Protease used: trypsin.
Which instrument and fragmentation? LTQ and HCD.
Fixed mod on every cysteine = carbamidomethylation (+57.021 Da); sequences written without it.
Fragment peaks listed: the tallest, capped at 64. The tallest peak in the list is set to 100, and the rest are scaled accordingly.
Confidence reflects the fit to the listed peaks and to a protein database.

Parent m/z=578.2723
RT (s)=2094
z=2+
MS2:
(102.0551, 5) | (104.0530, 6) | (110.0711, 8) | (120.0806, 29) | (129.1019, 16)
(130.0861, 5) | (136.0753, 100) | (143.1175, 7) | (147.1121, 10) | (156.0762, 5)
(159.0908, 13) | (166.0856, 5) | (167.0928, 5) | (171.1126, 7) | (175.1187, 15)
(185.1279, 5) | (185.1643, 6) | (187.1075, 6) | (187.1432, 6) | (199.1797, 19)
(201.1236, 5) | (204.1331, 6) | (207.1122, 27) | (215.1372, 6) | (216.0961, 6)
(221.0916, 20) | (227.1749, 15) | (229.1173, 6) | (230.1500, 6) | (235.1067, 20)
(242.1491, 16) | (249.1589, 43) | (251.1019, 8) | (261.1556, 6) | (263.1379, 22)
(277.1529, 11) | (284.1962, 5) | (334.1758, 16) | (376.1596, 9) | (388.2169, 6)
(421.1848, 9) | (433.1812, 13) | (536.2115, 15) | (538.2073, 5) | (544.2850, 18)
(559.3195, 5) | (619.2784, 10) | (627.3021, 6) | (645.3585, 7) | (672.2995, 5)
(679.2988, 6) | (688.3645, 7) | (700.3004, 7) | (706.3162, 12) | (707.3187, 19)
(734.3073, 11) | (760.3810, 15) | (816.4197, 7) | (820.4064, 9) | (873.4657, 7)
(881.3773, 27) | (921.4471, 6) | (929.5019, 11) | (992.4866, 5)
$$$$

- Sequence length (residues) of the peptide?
  Residues: 10.

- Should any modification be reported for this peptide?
  Nope.

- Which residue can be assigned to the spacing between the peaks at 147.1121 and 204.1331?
  Gap 57.0210: glycine (G), residue mass 57.0215.

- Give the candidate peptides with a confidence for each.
  YAETFPWGGK, 0.90

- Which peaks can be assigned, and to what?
  m/z 147.1121: y1
m/z 204.1331: y2
m/z 261.1556: y3
m/z 544.2850: y5
m/z 921.4471: y8
m/z 992.4866: y9
m/z 235.1067: b2
m/z 129.1019: y1-H2O
m/z 130.0861: y1-NH3
m/z 187.1075: y2-NH3
m/z 207.1122: a2
m/z 102.0551: immonium E
m/z 120.0806: immonium F
m/z 136.0753: immonium Y
m/z 159.0908: immonium W

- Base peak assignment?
  Peak at m/z 136.0753, assigned immonium Y: the immonium ion of tyrosine.

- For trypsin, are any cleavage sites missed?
  There are none.